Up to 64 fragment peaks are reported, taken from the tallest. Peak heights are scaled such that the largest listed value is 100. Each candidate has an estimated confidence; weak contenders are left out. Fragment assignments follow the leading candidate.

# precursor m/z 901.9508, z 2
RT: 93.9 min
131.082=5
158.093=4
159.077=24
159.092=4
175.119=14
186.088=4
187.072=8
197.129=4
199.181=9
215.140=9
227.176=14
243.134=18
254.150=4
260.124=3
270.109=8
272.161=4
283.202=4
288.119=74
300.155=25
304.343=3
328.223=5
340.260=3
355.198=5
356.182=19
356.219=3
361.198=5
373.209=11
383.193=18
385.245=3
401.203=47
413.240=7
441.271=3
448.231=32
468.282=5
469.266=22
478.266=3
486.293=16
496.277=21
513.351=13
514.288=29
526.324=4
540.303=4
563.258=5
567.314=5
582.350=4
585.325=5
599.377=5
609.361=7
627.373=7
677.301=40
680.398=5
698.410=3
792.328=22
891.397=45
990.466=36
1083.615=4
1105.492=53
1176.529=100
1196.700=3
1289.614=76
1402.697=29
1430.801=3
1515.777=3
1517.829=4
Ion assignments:
y(1): 175.119
y(2): 361.198
y(3): 448.231
y(4): 563.258
y(5): 677.301
y(6): 792.328
y(7): 891.397
y(8): 990.466
y(9): 1105.492
y(10): 1176.529
y(11): 1289.614
y(12): 1402.697
y(13): 1515.777
b(2): 159.077
b(3): 288.119
b(4): 401.203
b(5): 514.288
b(6): 627.373
b(7): 698.410
y(1)-NH3: 158.093
b(3)-H2O: 270.109
b(4)-H2O: 383.193
b(5)-H2O: 496.277
b(6)-H2O: 609.361
b(7)-H2O: 680.398
a(2): 131.082
a(3): 260.124
a(4): 373.209
a(5): 486.293
a(6): 599.377
internal GE: 187.072
internal LL-CO: 199.181
internal EL-CO: 215.140
internal LL: 227.176
internal EL: 243.134
internal GEL: 300.155
internal LLL: 340.260
internal ELL: 356.219
internal GELL: 413.240
imm(W): 159.092
Proposed peptide: TGELLLADVVDNDSWR - almost certain
PTMs: none
Mass error: +1.3 ppm
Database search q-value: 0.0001

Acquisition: Cleaved with trypsin. The experiment used Q Exactive as its mass spectrometer.